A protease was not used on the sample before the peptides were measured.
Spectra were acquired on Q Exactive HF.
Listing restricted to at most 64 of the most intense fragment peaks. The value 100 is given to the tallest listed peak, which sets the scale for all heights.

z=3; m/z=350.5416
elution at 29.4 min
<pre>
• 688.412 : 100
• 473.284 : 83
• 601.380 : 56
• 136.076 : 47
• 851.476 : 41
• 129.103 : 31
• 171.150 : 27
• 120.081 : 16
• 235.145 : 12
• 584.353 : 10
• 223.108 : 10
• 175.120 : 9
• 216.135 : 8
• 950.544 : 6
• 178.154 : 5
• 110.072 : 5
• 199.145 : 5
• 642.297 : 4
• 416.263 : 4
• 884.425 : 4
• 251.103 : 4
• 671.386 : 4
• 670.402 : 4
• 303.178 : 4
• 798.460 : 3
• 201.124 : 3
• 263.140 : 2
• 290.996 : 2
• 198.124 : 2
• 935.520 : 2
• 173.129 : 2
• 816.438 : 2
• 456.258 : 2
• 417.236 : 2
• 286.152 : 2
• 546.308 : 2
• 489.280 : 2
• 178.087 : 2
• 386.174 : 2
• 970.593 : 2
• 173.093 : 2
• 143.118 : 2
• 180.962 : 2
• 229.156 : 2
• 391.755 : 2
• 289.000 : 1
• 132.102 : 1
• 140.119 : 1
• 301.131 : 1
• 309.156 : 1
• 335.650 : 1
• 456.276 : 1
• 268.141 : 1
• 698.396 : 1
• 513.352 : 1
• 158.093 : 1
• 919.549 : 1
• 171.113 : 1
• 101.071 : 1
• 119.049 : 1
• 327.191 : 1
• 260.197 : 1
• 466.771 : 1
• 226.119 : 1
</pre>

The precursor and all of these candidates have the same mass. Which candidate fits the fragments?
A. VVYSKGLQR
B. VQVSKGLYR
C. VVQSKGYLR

(A)

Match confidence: confident, 99%
Labelled peaks:
101.071	Imm-Q
136.076	Imm-Y
143.118	int(GL-CO)
158.093	y1-NH3
171.113	int(GL)
171.150	a2
175.120	y1
198.124	int(SK-H2O)
199.145	b2
216.135	int(SK)
223.108	int(YS-CO)
235.145	int(VY-CO)
251.103	int(YS)
263.140	int(VY)
286.152	y2-NH3
303.178	y2
416.263	y3
417.236	y7-H2O 2+
456.258	y4-NH3
466.771	y8-H2O 2+
473.284	y4
584.353	y5-NH3
601.380	y5
670.402	y6-H2O
671.386	y6-NH3
688.412	y6
851.476	y7
950.544	y8